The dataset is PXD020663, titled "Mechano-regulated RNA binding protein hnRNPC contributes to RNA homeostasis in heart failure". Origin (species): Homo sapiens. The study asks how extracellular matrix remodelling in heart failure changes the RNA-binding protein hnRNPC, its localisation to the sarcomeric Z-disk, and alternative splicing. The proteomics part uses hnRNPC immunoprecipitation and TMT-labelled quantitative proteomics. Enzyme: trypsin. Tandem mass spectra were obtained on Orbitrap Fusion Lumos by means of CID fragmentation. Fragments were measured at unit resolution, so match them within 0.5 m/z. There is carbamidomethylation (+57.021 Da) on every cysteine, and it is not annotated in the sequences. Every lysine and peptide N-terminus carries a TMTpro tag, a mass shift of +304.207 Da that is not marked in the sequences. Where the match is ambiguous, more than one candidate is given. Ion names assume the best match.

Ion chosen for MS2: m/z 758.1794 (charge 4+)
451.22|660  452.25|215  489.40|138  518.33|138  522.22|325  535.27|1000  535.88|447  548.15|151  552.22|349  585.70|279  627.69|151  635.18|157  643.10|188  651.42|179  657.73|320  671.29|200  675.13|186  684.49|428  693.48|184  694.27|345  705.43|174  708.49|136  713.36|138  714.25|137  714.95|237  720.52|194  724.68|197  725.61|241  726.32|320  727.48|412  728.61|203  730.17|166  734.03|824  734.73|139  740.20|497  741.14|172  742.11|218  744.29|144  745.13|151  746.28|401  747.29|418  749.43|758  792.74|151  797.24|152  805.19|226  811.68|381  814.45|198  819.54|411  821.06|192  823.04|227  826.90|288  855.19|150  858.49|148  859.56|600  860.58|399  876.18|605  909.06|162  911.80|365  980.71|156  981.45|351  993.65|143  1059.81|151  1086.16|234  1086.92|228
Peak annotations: y1 at 451.22, b6 at 859.56, b11-H2O++ at 684.49, b5 at 746.28, b6 iso1 at 860.58, b16++ at 981.45, y2 at 552.22, y10++ at 714.95, y17++ at 1086.16, y12++ at 823.04, y1 iso1 at 452.25, b11++ at 693.48, y14++ at 909.06, y13++ or y5-NH3 at 858.49
Peptide matches:
  ASLVALPEQTASEEETPPPLLTK, 0.99
Modified residues: only the fixed ones; Molecular formula: C123[13C]14H227N27[15N]4O44; Theoretical neutral mass: 3028.6829 Da; Error: +1.8 ppm; Protein: Apoptotic chromatin condensation inducer in the nucleus (ACIN1, Q9UKV3); Protein positions: 399-421; Observed mass: 3028.688 Da